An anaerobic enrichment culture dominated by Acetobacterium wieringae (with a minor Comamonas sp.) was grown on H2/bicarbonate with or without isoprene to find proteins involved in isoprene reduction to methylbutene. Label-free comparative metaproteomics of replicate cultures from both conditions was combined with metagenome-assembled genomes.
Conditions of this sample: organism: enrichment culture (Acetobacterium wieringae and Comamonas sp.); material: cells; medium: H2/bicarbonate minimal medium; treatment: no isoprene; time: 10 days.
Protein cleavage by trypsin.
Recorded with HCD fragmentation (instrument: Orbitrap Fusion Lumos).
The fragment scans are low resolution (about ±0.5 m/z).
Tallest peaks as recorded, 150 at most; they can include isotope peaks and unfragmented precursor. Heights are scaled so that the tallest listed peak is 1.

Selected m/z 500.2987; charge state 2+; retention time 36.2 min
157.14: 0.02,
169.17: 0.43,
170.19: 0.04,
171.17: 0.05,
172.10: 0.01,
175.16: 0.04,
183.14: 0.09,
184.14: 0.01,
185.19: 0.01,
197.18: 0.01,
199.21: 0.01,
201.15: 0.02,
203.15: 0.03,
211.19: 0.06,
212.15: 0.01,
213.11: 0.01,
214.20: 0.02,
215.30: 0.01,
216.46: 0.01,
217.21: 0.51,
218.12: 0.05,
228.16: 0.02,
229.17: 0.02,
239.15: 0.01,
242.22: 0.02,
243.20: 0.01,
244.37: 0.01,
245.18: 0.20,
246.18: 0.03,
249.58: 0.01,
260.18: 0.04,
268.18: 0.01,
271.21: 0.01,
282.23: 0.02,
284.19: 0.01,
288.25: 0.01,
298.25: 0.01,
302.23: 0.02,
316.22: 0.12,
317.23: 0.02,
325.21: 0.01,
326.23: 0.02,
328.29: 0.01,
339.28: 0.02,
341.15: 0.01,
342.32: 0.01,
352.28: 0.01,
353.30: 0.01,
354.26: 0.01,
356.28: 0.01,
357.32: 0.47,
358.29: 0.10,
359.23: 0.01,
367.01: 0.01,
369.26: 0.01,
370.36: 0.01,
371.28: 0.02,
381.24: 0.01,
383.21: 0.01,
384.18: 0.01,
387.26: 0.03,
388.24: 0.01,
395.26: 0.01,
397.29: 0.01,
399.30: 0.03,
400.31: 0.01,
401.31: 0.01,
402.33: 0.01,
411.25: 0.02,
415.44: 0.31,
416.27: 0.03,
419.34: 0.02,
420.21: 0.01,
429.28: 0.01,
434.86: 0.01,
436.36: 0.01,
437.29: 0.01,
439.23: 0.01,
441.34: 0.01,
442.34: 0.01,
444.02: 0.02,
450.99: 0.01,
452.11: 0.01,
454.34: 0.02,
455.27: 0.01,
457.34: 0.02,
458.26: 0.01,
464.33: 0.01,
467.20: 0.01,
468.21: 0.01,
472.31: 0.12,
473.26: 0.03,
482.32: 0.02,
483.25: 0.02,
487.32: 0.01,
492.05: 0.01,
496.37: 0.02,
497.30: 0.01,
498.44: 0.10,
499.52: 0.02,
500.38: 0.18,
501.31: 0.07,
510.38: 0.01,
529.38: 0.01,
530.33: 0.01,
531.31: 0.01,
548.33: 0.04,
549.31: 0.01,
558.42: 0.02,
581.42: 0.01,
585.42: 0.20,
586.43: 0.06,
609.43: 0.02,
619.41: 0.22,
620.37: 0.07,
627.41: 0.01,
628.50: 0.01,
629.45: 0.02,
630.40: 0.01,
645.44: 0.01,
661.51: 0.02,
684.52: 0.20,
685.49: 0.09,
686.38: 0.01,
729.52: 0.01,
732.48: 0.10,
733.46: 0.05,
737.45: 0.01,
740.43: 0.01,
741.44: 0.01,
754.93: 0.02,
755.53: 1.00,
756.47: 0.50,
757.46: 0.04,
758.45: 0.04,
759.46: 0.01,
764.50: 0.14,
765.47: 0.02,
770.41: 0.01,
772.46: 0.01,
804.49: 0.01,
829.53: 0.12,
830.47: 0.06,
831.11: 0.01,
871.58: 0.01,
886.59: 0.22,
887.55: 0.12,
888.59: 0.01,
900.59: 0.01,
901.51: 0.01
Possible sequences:
1. LMAVIDPLK [high, 99%]
Modified residues: none | Monoisotopic mass: 998.5834 Da | Matched intensity: 57% | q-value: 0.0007 | Residues the ladder does not order: L8-K9
Annotation:
- a2, 217.21
- b2, 245.18
- y2, 260.18
- b3, 316.22
- y3-18, 339.28
- y3, 357.32
- y3 iso1, 358.29
- a4, 387.26
- b4, 415.44
- b4 iso1, 416.27
- y4, 472.31
- y4 iso1, 473.26
- y5, 585.42
- y5 iso1, 586.43
- y6, 684.52
- y6 iso1, 685.49
- y7, 755.53
- y7 iso1, 756.47
- y8, 886.59
- y8 iso1, 887.55